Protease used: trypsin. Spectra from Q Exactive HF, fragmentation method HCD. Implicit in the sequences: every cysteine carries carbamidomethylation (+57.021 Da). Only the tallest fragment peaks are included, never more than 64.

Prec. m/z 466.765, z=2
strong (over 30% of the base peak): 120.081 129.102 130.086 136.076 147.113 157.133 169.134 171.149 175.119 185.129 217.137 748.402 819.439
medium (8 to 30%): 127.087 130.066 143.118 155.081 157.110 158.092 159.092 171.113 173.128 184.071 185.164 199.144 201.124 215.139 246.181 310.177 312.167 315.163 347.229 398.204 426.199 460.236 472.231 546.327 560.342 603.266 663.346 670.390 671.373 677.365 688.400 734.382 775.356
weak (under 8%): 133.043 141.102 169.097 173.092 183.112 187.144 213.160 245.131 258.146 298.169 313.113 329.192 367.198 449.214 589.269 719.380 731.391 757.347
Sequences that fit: {"IAAMAQSLK": "uncertain, 50%", "IAAMAQSIK": "uncertain, 50%"}
Measured neutral mass: 931.515 Da
Ion assignments (top candidate):
ion	m/z
y1-H2O	129.10
y1-NH3	130.09
y1	147.11
a2	157.13
b2	185.13
y3	347.23
y5	546.33
y6	677.37
y7	748.40
y8	819.44